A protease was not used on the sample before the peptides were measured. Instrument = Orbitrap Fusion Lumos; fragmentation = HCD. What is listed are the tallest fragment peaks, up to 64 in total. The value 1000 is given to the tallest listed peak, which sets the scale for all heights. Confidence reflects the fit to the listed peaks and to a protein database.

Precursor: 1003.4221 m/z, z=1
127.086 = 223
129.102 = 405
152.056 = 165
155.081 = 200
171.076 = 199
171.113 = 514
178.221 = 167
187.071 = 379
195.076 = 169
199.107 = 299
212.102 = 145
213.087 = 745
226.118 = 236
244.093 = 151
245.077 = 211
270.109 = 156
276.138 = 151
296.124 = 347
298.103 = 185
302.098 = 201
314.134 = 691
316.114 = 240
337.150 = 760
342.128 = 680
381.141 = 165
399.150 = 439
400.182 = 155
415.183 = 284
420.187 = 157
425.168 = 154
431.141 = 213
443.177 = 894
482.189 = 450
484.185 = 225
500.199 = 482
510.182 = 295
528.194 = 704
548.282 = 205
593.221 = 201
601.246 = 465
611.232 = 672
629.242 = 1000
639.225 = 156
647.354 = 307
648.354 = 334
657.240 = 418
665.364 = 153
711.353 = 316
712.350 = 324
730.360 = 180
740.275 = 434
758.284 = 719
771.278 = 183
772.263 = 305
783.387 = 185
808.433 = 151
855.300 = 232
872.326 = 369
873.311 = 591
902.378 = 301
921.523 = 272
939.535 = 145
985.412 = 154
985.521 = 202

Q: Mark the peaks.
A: 902.378 = y8 | 199.107 = b2 +TP | 314.134 = b3 +D | 443.177 = b4 +E | 500.199 = b5 +G | 629.242 = b6 +E | 758.284 = b7 +E | 872.326 = b8 +N | 425.168 = b4-H2O | 482.189 = b5-H2O | 611.232 = b6-H2O | 740.275 = b7-H2O | 855.300 = b8-NH3 | 171.113 = a2 | 415.183 = a4 | 601.246 = a6 | 985.412 = p-H2O | 298.103 = int. EGE-H2O | 302.098 = int. DEG | 316.114 = int. EGE | 342.128 = int. PDE | 399.150 = int. PDEG | 431.141 = int. DEGE | 528.194 = int. PDEGE | 657.240 = int. PDEGEE

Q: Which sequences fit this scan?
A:
1. TPDEGEENL [0.99]

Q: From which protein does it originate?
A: Microsomal triglyceride transfer protein large subunit (MTTP, P55157), residues 678 to 686.

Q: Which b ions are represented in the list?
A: b2, b3, b4, b5, b6, b7 and b8.

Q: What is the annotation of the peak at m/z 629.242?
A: m/z 629.242, ion b6, the first 6 residues (TPDEGE), charge 1+.